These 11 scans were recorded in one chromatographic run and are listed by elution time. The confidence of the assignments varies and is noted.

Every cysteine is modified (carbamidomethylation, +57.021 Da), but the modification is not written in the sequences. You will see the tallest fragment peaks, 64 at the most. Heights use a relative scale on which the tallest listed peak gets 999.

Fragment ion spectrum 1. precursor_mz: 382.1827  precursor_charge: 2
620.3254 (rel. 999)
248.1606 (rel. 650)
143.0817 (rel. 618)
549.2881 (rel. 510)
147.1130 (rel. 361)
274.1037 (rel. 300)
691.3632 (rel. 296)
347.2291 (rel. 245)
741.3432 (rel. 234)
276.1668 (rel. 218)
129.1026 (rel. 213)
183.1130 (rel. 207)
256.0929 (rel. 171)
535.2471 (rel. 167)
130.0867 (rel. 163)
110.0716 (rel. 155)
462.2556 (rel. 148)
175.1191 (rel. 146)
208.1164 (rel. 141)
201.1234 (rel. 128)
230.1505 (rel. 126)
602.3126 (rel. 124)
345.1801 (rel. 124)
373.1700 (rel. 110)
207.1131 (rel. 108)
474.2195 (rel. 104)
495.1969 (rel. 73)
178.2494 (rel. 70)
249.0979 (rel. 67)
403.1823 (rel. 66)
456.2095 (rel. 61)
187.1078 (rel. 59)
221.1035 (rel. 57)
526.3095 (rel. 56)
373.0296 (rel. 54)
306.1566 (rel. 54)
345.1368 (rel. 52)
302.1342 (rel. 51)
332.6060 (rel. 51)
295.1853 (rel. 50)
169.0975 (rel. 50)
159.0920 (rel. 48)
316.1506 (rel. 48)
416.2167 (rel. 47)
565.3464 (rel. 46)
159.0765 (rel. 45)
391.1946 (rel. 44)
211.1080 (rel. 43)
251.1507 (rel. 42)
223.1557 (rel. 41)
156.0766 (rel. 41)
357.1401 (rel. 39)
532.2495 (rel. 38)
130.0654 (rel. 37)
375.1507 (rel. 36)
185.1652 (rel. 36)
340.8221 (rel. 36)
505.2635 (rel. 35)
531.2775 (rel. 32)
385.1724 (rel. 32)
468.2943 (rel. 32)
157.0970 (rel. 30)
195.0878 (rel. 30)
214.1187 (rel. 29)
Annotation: y1 = 175.1191; a2 = 201.1234; b2-H2O = 211.1080; y2 = 276.1668; a4 = 345.1801; b4 = 373.1700; y3 = 391.1946; y5 = 535.2471
Possible peptides:
- EVGSDTR (confidence 0.55)
- something else (confidence 0.45)
Looks chimeric with: AAASDVTK [z=2] - b2 = 143.0817; y1 = 147.1130; b3 = 214.1187; y2 = 248.1606; y3 = 347.2291; y4 = 462.2556; y5 = 549.2881; y6 = 620.3254; y7 = 691.3632

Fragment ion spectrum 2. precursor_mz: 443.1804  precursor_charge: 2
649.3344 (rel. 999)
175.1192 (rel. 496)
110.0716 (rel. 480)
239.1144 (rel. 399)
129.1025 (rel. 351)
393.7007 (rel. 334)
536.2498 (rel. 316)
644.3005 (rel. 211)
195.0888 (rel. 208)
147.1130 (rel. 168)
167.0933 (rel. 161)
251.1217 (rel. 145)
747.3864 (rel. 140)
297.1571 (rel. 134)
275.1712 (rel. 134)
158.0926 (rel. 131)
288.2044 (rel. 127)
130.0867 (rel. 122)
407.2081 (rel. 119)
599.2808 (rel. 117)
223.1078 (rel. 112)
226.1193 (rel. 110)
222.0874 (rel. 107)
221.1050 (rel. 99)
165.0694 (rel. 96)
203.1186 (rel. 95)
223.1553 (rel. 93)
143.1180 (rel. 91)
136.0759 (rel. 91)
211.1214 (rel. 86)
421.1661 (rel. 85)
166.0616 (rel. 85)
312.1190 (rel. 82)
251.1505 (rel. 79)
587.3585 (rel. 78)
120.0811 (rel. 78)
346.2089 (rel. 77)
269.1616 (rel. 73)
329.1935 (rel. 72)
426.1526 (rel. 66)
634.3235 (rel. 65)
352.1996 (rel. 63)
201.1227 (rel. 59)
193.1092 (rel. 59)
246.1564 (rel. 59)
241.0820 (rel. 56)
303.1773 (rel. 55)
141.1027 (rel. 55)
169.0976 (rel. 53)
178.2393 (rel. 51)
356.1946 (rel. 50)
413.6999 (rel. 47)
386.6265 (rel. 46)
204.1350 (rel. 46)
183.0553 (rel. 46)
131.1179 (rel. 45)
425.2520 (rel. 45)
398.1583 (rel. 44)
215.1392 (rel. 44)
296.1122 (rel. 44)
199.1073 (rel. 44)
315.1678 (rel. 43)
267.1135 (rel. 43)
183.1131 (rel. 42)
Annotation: -
Possible peptides: no confident match

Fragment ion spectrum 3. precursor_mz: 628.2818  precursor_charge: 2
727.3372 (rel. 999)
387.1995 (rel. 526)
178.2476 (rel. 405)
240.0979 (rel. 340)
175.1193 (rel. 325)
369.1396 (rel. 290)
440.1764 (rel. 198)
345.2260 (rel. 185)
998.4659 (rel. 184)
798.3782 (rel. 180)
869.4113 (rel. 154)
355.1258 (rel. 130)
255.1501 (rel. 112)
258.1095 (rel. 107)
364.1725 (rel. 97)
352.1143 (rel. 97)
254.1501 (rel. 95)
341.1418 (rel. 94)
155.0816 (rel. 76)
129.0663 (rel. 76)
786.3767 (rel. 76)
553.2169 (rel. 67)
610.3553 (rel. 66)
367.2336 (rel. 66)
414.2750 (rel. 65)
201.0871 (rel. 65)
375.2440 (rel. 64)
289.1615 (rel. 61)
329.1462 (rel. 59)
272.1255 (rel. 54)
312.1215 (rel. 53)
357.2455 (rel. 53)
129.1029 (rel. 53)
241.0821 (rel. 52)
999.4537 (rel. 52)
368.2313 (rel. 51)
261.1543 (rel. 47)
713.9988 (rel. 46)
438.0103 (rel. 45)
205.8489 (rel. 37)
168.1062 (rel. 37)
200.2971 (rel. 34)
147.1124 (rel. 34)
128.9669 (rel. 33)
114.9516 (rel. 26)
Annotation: int GA = 129.0663; int PG = 155.0816; y1 = 175.1193; int EA = 201.0871; b2-H2O = 240.0979; b2-NH3 = 241.0821; b2 = 258.1095; int EAA = 272.1255; int QEA = 329.1462; y7++ = 364.1725; b3-H2O = 369.1396; y3 = 387.1995; b4-H2O = 440.1764; y7 = 727.3372; y8 = 798.3782; y9 = 869.4113; y10 = 998.4659
Possible peptides:
- EQEAAPGADPDR (confidence 0.98)

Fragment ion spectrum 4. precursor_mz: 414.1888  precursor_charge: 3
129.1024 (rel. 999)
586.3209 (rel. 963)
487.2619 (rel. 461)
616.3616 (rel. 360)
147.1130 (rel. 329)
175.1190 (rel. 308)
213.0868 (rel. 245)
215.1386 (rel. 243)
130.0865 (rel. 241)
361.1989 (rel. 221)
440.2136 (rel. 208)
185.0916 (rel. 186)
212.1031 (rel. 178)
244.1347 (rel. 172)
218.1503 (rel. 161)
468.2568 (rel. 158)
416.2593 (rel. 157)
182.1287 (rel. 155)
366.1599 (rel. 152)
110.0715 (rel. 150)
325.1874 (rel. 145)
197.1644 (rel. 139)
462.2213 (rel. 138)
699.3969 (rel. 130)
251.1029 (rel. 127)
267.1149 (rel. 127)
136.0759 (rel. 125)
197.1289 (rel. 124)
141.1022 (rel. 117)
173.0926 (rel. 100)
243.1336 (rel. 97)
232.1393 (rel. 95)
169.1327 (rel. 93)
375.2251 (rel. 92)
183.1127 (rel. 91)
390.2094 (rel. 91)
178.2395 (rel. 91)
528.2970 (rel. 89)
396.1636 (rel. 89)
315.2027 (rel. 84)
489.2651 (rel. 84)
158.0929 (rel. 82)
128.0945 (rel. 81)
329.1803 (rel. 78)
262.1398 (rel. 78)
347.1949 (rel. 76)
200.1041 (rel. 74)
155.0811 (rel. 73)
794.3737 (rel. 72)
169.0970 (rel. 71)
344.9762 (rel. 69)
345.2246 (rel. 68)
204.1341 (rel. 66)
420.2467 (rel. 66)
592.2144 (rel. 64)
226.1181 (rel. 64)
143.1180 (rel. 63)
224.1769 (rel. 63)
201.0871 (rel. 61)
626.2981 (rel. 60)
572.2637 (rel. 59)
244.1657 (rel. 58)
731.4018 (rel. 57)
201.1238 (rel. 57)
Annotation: -
Possible peptides: none found

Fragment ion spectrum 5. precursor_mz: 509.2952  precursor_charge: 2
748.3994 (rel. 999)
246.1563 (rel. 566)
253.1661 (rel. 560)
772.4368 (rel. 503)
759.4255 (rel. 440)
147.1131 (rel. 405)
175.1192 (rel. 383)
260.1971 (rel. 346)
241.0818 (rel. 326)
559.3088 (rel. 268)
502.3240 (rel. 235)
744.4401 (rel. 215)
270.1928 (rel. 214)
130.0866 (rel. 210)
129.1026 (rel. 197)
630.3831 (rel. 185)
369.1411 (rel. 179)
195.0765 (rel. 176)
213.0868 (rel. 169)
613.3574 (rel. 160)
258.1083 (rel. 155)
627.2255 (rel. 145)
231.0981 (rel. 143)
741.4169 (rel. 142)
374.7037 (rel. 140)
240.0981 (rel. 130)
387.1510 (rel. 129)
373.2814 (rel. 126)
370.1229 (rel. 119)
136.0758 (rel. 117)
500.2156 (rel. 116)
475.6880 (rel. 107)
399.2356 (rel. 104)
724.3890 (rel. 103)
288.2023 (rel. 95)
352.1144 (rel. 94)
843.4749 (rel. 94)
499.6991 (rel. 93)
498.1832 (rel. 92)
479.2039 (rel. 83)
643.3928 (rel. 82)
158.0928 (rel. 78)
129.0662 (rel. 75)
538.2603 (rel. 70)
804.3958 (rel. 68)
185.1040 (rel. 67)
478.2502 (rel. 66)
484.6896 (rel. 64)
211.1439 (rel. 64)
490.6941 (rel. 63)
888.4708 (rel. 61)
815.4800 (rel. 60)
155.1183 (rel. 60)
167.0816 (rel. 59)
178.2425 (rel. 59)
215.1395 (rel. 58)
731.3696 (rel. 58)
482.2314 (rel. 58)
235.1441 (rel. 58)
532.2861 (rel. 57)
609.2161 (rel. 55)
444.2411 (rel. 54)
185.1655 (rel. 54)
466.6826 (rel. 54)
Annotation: -
Possible peptides: no confident match
Part of the spectrum fits: EEEQEIIK [z=2] - y1 = 147.1131; y2 = 260.1971; y3 = 373.2814; y4 = 502.3240; y5 = 630.3831; y6 = 759.4255; y7 = 888.4708

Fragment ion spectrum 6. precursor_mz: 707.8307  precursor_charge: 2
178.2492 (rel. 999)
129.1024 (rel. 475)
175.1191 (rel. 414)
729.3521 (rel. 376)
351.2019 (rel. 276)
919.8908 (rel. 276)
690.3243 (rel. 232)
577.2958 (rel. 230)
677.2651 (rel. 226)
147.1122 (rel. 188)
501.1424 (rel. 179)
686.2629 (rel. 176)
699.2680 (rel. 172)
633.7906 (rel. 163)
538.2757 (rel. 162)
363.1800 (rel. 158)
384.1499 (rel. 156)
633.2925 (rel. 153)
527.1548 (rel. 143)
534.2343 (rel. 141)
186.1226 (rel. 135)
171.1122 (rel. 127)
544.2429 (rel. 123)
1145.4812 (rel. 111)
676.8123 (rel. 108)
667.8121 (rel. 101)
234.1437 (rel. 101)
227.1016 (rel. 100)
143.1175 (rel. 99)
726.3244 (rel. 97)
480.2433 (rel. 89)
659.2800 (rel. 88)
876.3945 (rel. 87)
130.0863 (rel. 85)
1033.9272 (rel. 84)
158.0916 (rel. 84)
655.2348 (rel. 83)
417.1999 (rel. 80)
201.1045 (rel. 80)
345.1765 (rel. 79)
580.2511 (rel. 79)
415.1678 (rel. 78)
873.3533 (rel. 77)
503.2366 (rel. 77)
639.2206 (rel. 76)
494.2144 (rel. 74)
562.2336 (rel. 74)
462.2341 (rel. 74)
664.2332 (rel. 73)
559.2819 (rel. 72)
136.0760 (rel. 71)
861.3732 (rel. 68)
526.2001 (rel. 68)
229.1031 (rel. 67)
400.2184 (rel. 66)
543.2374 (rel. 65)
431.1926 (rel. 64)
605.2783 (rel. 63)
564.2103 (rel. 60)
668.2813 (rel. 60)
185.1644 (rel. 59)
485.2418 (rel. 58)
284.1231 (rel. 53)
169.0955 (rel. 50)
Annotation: -
Possible peptides: unassigned

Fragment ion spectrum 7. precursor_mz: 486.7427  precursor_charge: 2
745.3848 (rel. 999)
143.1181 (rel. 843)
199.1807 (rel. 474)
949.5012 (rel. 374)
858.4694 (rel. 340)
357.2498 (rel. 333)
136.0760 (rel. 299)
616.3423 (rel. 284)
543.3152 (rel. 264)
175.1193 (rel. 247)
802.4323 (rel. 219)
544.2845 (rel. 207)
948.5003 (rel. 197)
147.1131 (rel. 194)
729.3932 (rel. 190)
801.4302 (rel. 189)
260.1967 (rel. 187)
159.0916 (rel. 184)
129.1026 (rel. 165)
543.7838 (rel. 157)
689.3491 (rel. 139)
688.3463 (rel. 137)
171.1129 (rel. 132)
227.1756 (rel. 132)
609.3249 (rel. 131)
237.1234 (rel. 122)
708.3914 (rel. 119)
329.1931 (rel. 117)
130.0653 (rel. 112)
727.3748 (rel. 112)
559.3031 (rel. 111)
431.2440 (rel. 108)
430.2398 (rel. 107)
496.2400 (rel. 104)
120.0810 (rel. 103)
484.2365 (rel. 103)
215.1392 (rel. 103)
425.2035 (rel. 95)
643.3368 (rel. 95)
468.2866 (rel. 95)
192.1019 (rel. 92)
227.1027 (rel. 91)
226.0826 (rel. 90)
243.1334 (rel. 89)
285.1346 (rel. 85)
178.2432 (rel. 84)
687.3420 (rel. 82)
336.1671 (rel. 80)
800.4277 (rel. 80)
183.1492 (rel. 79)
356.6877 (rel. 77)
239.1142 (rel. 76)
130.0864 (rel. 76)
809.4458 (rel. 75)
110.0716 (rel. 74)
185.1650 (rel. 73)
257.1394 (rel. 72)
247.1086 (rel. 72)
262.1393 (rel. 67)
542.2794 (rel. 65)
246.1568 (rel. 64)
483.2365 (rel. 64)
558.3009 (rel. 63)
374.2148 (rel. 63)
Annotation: y1-H2O = 129.1026; y1-NH3 = 130.0864; y1 = 147.1131; imm. W = 159.0916; b2-H2O = 226.0826; y2 = 260.1967; y6-NH3++ = 356.6877; y3 = 357.2498; y4-H2O = 468.2866; y5 = 543.3152; y6 = 729.3932
Possible peptides:
- ENWGEPLK (confidence 0.90)
Looks chimeric with: YTVLAYDK [z=2] - y2 = 262.1393; y3 = 425.2035; y4 = 496.2400; y5 = 609.3249; y6 = 708.3914; y7 = 809.4458

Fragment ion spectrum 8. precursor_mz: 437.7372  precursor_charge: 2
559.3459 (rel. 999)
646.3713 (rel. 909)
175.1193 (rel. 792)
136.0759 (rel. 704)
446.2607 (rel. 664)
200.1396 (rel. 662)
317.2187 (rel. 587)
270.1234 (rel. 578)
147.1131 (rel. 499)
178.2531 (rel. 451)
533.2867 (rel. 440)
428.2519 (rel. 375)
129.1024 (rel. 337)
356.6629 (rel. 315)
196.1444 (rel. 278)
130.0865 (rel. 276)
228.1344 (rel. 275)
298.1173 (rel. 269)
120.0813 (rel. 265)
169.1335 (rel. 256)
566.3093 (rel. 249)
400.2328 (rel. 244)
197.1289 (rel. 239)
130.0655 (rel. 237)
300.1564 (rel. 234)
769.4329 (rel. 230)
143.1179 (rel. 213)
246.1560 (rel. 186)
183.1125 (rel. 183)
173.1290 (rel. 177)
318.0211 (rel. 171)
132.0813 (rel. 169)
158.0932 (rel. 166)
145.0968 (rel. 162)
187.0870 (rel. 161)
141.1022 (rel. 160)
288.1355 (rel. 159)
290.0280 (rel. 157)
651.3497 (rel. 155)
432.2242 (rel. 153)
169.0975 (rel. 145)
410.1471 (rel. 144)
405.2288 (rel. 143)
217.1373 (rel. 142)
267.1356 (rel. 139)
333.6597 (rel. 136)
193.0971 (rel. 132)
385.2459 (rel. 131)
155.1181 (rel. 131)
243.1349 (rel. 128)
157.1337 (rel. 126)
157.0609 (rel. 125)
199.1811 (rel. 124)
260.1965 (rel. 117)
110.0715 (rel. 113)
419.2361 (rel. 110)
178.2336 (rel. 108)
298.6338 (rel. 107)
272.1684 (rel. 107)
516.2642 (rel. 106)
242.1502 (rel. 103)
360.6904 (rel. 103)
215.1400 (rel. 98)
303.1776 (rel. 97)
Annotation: y1-H2O = 129.1024; y1-NH3 = 130.0865; y1 = 147.1131; y2 = 260.1965; a2 = 288.1355; b2-H2O = 298.1173; int LEG = 300.1564; y3 = 317.2187; y4-H2O = 428.2519; y4 = 446.2607; y5 = 559.3459
Possible peptides:
- EWLEGIK (confidence 0.95)

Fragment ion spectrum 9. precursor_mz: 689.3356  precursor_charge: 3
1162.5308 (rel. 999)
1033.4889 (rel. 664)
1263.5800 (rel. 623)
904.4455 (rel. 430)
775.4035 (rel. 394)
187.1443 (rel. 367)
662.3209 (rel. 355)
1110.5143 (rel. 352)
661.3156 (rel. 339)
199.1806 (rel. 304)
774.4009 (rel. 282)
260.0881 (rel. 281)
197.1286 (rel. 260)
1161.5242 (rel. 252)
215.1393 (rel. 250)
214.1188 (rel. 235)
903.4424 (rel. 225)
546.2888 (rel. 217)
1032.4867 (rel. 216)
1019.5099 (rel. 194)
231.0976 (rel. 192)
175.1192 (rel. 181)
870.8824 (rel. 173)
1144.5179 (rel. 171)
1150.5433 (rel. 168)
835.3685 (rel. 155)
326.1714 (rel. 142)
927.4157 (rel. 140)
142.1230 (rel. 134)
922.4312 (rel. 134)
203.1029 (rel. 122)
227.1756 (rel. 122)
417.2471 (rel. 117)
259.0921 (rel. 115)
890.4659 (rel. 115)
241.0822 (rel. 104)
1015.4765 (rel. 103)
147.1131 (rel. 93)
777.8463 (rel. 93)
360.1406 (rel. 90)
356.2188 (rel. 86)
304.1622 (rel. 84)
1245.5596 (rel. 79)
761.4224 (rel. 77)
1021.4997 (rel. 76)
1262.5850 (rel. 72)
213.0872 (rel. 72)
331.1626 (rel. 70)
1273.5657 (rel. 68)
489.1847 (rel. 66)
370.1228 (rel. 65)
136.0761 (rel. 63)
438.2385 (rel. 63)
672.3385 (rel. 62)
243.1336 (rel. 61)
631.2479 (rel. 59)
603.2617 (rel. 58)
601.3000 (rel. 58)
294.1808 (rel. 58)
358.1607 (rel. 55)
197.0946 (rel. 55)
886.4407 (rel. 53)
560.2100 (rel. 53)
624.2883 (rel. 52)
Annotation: -
Possible peptides: unassigned
Part of the spectrum fits: ITEEELDELER [z=2] - y1 = 175.1192; b2 = 215.1393; y2 = 304.1622; y3 = 417.2471; y4 = 546.2888; y5 = 661.3156; y6 = 774.4009; y7 = 903.4424; y8 = 1032.4867; y9 = 1161.5242

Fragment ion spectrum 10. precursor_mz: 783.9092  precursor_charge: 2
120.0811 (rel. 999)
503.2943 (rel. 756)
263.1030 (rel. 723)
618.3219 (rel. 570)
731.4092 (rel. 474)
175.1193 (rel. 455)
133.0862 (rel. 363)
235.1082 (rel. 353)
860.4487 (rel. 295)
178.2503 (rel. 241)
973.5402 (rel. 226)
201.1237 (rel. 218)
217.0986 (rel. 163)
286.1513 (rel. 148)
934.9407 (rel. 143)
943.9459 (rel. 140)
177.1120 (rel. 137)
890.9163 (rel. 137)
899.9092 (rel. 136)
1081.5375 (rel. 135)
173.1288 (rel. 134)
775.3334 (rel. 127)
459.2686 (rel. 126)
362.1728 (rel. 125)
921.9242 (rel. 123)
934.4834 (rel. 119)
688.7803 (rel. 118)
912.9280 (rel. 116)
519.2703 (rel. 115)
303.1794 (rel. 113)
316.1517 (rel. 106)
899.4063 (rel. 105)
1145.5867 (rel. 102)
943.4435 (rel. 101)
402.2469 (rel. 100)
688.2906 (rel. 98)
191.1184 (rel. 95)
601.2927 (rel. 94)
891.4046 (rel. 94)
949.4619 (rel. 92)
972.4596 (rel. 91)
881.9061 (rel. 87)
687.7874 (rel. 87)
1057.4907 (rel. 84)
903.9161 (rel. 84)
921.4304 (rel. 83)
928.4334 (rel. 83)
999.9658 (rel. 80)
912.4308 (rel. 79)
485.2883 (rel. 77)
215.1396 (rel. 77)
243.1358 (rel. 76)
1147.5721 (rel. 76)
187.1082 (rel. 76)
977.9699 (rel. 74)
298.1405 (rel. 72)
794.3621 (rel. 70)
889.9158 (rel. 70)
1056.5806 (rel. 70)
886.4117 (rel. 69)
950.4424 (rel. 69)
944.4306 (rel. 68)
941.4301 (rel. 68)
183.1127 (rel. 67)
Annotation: -
Possible peptides: unassigned

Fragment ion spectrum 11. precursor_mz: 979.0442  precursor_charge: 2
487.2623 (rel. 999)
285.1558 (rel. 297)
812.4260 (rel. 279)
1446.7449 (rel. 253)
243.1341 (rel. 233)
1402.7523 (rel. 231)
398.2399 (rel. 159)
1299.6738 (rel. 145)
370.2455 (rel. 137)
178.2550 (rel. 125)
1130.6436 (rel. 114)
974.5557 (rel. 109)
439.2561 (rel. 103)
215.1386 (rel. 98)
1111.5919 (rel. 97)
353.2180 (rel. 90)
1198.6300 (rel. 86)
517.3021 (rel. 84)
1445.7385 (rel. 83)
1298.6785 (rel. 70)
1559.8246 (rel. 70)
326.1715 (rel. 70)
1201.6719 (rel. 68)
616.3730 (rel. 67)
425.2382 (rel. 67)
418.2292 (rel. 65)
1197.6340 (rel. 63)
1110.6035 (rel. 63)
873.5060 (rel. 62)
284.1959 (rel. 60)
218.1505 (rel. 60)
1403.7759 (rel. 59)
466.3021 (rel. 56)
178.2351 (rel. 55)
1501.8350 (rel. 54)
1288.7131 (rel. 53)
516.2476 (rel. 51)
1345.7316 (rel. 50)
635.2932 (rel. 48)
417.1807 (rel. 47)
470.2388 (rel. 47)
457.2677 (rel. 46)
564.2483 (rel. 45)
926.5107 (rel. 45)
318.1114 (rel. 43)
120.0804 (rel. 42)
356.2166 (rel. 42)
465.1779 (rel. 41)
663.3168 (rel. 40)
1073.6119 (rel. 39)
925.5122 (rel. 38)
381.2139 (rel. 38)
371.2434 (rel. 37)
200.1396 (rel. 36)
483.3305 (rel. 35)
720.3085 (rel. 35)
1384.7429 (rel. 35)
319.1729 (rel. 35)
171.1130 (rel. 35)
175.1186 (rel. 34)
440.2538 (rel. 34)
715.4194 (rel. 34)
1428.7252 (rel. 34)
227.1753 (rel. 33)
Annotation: -
Possible peptides: no confident match
Part of the spectrum fits: IELTVGGSAGVTGTVVVAEAK [z=2] - y2 = 218.1505; b2 = 243.1341; b3 = 356.2166; y4 = 418.2292; b4 = 457.2677; y5 = 517.3021; y9 = 873.5060; y10 = 974.5557; y12 = 1130.6436; y13 = 1201.6719; y14 = 1288.7131; y15 = 1345.7316; y16 = 1402.7523

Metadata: Sample origin: Moorella thermoacetica ATCC 39073. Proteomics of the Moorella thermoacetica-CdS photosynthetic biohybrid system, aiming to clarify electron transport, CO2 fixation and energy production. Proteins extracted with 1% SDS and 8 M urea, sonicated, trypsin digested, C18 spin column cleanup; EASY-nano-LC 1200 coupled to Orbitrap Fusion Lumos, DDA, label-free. Experimental condition: strain: ATCC 39073. The sample was digested using trypsin. MS2 spectra: HCD, acquired on Orbitrap Fusion Lumos.